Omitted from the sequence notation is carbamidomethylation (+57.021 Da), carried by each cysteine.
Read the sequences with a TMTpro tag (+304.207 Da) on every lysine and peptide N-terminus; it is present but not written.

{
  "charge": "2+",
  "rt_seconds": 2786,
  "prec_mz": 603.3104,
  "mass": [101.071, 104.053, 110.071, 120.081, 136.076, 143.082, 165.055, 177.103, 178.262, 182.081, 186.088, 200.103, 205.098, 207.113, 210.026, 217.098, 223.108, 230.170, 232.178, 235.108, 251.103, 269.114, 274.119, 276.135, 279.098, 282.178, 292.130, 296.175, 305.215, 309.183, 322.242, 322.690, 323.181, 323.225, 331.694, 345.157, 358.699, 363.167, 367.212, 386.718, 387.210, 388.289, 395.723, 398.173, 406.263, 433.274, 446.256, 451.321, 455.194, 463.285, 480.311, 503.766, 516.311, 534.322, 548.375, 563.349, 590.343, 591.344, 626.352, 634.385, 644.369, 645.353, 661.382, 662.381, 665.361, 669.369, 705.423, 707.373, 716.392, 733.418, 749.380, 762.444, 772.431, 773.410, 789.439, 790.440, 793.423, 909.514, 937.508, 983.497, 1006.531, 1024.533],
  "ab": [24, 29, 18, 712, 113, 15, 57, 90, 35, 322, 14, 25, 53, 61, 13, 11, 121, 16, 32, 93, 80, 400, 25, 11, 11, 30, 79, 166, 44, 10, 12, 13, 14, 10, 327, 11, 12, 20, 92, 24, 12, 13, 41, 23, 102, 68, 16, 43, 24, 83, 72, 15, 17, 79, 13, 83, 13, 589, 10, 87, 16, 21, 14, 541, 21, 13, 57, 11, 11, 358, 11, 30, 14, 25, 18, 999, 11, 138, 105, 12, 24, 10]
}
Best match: TGQAAGFSY
How sure: 0.99
Mods: only the fixed ones
Chemical formula: C48[13C]7H81N11[15N]2O17
Monoisotopic mass: 1204.6049 Da
Precursor mass error: +1.1 ppm
Intensity explained: 78%
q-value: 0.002
Taxon: Mus musculus
Observed mass: 1204.606 Da
Order not shown by the fragments: none
Identified fragments:
101.071,Imm-Q
120.081,Imm-F
136.076,Imm-Y
143.082,internal AA
177.103,internal GF-CO
182.081,y(1)
186.088,internal GQ
200.103,internal QA
205.098,internal GF
207.113,internal FS-CO
217.098,internal FS-H2O
235.108,internal FS
251.103,y(2)-H2O
269.114,y(2)
274.119,internal GFS-H2O
276.135,internal AGF
292.130,internal GFS
305.215,whole tag
363.167,internal AGFS
398.173,y(3)-H2O
406.263,b(1)
455.194,y(4)-H2O
463.285,b(2)
563.349,a(3)
591.344,b(3)
634.385,a(4)
644.369,b(4)-H2O
645.353,b(4)-NH3
662.381,b(4)
705.423,a(5)
716.392,b(5)-NH3
733.418,b(5)
762.444,a(6)
772.431,b(6)-H2O
773.410,b(6)-NH3
790.440,b(6)
909.514,a(7)
937.508,b(7)
1006.531,b(8)-H2O
1024.533,b(8)

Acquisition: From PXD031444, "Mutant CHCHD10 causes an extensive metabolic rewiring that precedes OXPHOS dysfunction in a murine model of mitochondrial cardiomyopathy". Organism: Mus musculus. Conditions of this sample: material: heart. Protein digestion was performed with trypsin. Instrument and fragmentation method: Orbitrap Fusion Lumos, HCD.